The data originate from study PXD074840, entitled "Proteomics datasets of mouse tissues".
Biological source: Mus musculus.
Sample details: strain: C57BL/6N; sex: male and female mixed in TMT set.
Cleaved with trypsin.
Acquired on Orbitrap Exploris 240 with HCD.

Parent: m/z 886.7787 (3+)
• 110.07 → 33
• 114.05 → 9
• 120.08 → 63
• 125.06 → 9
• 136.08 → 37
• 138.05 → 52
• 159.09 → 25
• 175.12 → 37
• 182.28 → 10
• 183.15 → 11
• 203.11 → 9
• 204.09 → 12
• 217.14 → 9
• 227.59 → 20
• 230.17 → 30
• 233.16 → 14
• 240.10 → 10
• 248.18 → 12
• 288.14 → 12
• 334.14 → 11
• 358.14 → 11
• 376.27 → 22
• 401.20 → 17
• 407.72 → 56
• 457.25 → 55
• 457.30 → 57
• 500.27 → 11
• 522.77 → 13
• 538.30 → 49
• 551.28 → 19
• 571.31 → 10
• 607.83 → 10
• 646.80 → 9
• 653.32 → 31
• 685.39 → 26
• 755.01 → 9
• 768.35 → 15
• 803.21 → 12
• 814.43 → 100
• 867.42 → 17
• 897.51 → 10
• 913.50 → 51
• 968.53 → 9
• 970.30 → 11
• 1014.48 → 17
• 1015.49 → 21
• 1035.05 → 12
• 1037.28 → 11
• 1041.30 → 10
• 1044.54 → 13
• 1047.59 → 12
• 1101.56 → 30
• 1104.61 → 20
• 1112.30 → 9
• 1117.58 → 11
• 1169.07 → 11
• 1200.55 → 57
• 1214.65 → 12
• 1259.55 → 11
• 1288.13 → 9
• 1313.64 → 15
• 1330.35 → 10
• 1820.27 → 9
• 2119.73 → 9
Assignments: y1 175.12; y4 538.30; y5 653.32; y6 768.35; y7 867.42; y8 1014.48; y10 1200.55; y11 1313.64; b3 457.30; b5 685.39; b6 814.43; b7 913.50; b8 1044.54; b9 1101.56; b10 1214.65; internal-VMG 288.14; internal-GEF 334.14; internal-PME 358.14; immonium F 120.08; immonium Y 136.08; intact tag 230.17; y8 13C 1015.49
ID: (tmt)-AGVPMEVMGLMLGEFVDDYTVR
Estimated probability: 99%
Mods: a TMT 6/10/11-plex tag on the N-terminus
Formula: C115[13C]4H189N26[15N]O35S3
Share of listed intensity explained: 52%
Residues the ladder does not order: A1-V3, P4-M5, G13-E14, Y19-V21